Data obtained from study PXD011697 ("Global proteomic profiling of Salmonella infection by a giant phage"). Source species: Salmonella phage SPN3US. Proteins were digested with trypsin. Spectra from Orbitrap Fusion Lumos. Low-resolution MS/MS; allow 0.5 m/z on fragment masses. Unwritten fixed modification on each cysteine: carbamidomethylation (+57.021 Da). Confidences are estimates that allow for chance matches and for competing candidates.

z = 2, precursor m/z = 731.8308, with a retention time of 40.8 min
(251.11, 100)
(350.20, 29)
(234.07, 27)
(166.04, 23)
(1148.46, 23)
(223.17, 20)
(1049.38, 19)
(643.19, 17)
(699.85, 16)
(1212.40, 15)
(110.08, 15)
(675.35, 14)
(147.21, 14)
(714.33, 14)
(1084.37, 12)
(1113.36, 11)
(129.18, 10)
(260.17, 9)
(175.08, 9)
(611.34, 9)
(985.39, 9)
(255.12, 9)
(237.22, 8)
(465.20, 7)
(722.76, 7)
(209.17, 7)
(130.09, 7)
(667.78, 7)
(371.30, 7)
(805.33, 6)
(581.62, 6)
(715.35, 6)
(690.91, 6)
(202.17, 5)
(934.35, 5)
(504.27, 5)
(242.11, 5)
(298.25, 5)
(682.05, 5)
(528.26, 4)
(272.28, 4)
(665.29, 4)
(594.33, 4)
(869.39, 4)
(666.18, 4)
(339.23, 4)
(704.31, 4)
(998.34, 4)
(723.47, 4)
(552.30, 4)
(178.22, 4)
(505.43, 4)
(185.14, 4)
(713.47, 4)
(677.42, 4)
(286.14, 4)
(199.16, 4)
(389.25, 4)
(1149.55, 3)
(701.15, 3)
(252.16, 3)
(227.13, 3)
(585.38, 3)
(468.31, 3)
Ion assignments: y_1 +K (147.21) | y_2 +I (260.17) | y_3 +E (389.25) | y_4 +D (504.27) | y_7 +AM(+15.99)M(+15.99) (869.39) | y_8 +E (998.34) | y_9 +D (1113.36) | y_10 +V (1212.40) | y_11^2+ +H (675.35) | b_2 +LH (251.11) | b_3 +V (350.20) | b_4 +D (465.20) | b_5 +E (594.33) | b_6 +A (665.29) | y_2-H2O (242.11) | b_2-NH3 (234.07) | a_2 (223.17) | parent-H2O^2+ (722.76) | imm(H) (110.08)
Sequence: LHVDEAM(+15.99)M(+15.99)DEIK
Confidence: confident, 99%
Modifications: oxidation on M7 and oxidation on M8
Monoisotopic mass: 1461.6480 Da
Error: -0.6 ppm
Matched intensity: 48%
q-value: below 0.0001
Observed mass: 1461.647 Da
Stretches of unproven order: none